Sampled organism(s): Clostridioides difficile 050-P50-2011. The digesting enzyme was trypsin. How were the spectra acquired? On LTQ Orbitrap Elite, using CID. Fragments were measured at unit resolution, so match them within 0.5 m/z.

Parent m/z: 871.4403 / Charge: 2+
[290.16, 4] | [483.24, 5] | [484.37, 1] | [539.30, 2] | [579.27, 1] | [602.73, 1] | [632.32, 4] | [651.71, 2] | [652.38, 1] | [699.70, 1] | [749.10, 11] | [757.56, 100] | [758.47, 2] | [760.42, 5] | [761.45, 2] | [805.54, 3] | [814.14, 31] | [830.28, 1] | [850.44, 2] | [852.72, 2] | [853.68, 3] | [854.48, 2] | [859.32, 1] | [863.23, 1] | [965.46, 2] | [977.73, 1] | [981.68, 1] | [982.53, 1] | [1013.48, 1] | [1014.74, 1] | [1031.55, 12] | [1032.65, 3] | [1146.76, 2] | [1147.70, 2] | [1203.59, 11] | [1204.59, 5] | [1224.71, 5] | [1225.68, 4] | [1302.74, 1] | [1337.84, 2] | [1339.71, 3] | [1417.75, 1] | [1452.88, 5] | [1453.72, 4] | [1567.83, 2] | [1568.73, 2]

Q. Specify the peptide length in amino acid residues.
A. A total of 16 residues.

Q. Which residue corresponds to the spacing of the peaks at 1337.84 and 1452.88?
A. Delta = 115.04; match: aspartate (D) (residue mass 115.03).

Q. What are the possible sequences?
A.
1) DIPNVGDSAIKNLDDR [high]

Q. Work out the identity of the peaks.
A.
y2 290.16
y5 632.32
y6 760.42
y9 1031.55
y11 1203.59
y14^2 757.56
y15^2 814.14
b5 539.30
b10 982.53
b12 1224.71
b13 1337.84
b14 1452.88
b15 1567.83
b6-NH3 579.27
y6 M+1 761.45
y9 M+1 1032.65
y11 M+1 1204.59
b12 M+1 1225.68
b14 M+1 1453.72
b15 M+1 1568.73

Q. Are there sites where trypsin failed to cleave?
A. The enzyme failed to cut after K11, giving a count of 1.

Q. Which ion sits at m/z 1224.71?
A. The annotation at m/z 1224.71 is b12, which stands for the first 12 residues (DIPNVGDSAIKN), charge 1+.